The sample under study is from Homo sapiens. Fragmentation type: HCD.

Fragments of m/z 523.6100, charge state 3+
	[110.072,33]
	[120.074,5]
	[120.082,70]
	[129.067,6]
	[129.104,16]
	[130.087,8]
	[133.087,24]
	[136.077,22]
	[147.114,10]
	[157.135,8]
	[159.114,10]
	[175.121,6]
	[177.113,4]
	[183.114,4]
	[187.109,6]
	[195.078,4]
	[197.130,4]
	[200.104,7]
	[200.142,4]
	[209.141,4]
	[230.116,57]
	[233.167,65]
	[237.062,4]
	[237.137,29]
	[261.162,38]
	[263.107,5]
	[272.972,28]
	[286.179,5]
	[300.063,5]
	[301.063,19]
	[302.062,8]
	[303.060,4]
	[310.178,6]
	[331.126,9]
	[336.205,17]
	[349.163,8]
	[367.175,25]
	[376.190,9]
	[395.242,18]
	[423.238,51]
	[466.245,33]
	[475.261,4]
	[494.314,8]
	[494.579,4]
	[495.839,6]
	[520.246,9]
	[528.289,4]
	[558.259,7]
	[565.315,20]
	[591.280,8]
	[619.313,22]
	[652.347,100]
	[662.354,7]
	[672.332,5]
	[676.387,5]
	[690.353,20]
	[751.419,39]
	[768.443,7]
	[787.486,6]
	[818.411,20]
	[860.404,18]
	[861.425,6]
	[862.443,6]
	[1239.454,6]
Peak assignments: 230.116 y2 | 367.175 y3 | 466.245 y4 | 565.315 y5 | 652.347 y6 | 751.419 y7 | 261.162 b2 | 475.261 b4 | 619.313 b6 | 690.353 b7 | 818.411 b8 | 349.163 y3-H2O | 862.443 y8-NH3 | 233.167 a2 | 662.354 a7 | 129.067 internal GA | 159.114 internal VS-CO | 187.109 internal VS | 200.104 internal AQ | 209.141 internal VH-CO | 237.137 internal VH | 286.179 internal VSV | 331.126 internal DSGA | 336.205 internal VVH | 423.238 internal SVVH | 110.072 Imm-H | 120.082 Imm-F
Interpretation: FLVDSGAQVSVVHPN
Conf.: 99%
Mods: none
Elemental formula: C70H109N19O22
Calculated mass: 1567.7995 Da
Share of listed intensity explained: 69%
Bond coverage: 10 of 14
Taxon: Homo sapiens